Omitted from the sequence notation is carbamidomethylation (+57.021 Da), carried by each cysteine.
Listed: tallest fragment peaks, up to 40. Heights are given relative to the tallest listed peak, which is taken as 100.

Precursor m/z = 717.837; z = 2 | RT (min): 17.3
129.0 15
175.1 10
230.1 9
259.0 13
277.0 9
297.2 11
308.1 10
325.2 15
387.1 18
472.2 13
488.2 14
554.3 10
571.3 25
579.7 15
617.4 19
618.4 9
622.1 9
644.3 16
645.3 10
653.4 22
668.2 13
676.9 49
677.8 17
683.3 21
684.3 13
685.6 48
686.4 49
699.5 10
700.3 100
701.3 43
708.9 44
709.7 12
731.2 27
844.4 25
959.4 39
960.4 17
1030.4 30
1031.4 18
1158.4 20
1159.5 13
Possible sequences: {"EM(ox)QADLNEANKR": "99%"}
Molecular formula: C56H95N19O23S
Explained intensity: 43%
Species: Exaiptasia diaphana
Observed mass: 1433.659 Da
Residues the ladder does not order: A9-K11
What each peak is: 175.1: y1, 488.2: y4, 617.4: y5, 731.2: y6, 844.4: y7, 959.4: y8, 1030.4: y9, 1158.4: y10, 579.7: y10++, 653.4: y11++, 277.0: b2, 644.3: y11-H2O++, 259.0: b2-H2O, 387.1: b3-H2O, 708.9: parent-H2O++, 618.4: y5 iso1, 960.4: y8 iso1, 1031.4: y9 iso1, 1159.5: y10 iso1

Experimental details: Species: Exaiptasia diaphana. Recorded for this sample: material: host tissue fraction (symbionts removed). The digestion used trypsin. Spectra were acquired by HCD fragmentation; the instrument was Orbitrap Fusion Lumos. Fragment masses are of low resolution, good to about 0.5 m/z.